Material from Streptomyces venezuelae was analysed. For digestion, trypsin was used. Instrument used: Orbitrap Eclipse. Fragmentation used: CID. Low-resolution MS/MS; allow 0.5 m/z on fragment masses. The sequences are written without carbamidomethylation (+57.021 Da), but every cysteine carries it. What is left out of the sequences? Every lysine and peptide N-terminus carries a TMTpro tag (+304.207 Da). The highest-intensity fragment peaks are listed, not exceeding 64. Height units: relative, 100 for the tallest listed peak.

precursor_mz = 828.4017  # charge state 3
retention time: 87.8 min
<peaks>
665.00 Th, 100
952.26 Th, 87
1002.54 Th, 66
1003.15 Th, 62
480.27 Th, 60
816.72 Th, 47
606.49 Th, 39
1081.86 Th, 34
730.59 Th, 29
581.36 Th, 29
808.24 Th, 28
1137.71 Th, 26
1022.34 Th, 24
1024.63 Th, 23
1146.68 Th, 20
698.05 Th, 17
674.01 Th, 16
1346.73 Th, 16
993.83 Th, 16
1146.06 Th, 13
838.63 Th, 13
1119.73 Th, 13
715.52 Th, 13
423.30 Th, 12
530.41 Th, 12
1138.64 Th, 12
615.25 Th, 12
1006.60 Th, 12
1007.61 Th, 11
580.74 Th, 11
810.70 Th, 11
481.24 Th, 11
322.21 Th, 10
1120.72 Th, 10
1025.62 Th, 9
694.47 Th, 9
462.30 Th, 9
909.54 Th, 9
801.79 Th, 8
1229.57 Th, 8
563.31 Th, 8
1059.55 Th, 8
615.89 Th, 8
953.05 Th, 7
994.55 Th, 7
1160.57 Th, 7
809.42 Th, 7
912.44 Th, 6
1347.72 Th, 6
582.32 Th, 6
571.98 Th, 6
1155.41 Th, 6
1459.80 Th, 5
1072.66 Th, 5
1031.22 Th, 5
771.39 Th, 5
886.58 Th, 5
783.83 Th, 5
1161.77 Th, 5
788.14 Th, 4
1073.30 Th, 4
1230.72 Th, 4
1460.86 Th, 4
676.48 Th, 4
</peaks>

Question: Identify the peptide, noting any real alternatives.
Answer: M[+15.9949]SEEDFTSVLDTNLTGTFR, probability 99%

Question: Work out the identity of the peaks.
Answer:
322.21  y2
423.30  y3
462.30  y4-H2O
480.27  y4
481.24  y4 isotope
530.41  b6(2+)
563.31  y5-H2O
581.36  y5
582.32  y5 isotope
665.00  b9-H2O(2+)
674.01  b9(2+)
676.48  y6-H2O
694.47  y6
730.59  b10(2+)
788.14  b11(2+)
838.63  b12(2+)
886.58  b13-H2O(2+)
909.54  y8
912.44  b5
952.26  b14(2+)
993.83  b15-H2O(2+)
1002.54  b15(2+)
1006.60  y9-H2O
1022.34  b16-H2O(2+)
1024.63  y9
1025.62  y9 isotope
1031.22  b16(2+)
1059.55  b6
1072.66  b17-H2O(2+)
1081.86  b17(2+)
1137.71  y10
1138.64  y10 isotope
1146.06  b18-H2O(2+)
1155.41  b18(2+)
1160.57  b7
1161.77  b7 isotope
1229.57  b8-H2O
1230.72  b8-H2O isotope
1346.73  b9
1347.72  b9 isotope
1459.80  b10
1460.86  b10 isotope

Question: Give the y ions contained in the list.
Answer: y2, y3, y4, y5, y6, y8, y9 and y10.

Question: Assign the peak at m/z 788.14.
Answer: The ion observed at m/z 788.14 is b11(2+). It represents the first 11 residues (MSEEDFTSVLD), charge 2+.

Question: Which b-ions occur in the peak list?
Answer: b5, b6, b7, b9, b10, b11, b12, b14, b15, b16, b17 and b18.

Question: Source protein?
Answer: 3-oxoacyl-[acyl-carrier-protein] reductase (fabG, A0A5P2C5G6), residues 92 to 110.